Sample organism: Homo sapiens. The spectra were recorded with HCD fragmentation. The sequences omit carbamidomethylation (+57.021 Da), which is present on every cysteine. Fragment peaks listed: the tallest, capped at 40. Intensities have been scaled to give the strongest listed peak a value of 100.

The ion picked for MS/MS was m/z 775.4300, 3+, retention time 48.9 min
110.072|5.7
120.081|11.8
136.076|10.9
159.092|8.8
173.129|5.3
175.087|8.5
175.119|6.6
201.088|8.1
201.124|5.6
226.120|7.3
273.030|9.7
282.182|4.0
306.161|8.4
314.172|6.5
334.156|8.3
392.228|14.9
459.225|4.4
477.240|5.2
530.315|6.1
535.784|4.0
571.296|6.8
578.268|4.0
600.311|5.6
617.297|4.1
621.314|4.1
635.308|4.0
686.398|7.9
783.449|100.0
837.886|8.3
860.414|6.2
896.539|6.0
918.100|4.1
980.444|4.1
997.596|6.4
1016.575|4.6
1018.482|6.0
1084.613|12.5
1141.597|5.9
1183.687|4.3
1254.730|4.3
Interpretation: Q(deam)ALYASPQPLAVSTLPGVGQVAR
Confidence in the match: very high, 99%
Chemical formula: C104H170N28O32; Calculated monoisotopic mass: 2323.2536 Da; Error: +6.3 ppm; Precursor neutral mass: 2323.268 Da
Ion assignments:
136.076 imm. Y
175.119 y(1)
201.088 b(2)
226.120 int(PQ)
282.182 int(PLA)
314.172 b(3)
392.228 y(8)^2
459.225 b(4)-H2O
477.240 b(4)
530.315 y(5)
617.297 b(6)-H2O
635.308 b(6)
686.398 y(7)
783.449 y(8)
860.414 b(8)
896.539 y(9)
997.596 y(10)
1084.613 y(11)
1141.597 b(11)
1183.687 y(12)
1254.730 y(13)